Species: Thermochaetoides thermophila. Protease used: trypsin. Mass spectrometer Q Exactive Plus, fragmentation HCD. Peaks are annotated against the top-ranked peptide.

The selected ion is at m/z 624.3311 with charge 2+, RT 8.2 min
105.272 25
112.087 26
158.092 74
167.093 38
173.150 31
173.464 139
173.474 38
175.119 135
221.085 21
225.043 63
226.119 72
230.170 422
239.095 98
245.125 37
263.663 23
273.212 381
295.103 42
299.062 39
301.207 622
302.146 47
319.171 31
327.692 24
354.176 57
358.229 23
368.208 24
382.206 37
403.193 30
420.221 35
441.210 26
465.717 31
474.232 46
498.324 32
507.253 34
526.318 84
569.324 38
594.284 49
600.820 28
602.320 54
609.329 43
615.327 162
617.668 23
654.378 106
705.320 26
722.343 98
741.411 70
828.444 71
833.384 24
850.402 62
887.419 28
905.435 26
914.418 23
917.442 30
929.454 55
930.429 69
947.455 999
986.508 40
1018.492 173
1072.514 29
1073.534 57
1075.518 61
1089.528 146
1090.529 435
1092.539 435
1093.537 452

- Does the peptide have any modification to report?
  Yes, the peptide has a TMT 6/10/11-plex tag on the N-terminus.

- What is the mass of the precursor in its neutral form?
  1246.648 Da, which is the difference m/z − 1.00728 multiplied by 2.

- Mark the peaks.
  175.119  y1
319.171  y3
420.221  y4
507.253  y5
594.284  y6
722.343  y7
850.402  y8
947.455  y9
474.232  y9 2+
301.207  b1
526.318  b3
654.378  b4
741.411  b5
828.444  b6
986.508  b8
1073.534  b9
158.092  y1-NH3
245.125  y2-NH3
302.146  y3-NH3
403.193  y4-NH3
705.320  y7-NH3
930.429  y9-NH3
465.717  y9-NH3 2+
273.212  a1
498.324  a3
615.327  parent-H2O 2+
226.119  internal PQ
354.176  internal PQQ
441.210  internal PQQS
112.087  R-NH3 immonium
230.170  intact tag

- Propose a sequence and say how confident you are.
  (+229.16)-APQQSSTGSR
Estimated probability: 99%

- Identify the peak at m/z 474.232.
  For m/z 474.232, the assignment is y9 2+: the last 9 residues (PQQSSTGSR), charge 2+.

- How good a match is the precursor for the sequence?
  Expected m/z 624.3307; deviation +0.6 ppm.

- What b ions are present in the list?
  b1, b3, b4, b5, b6, b8 and b9.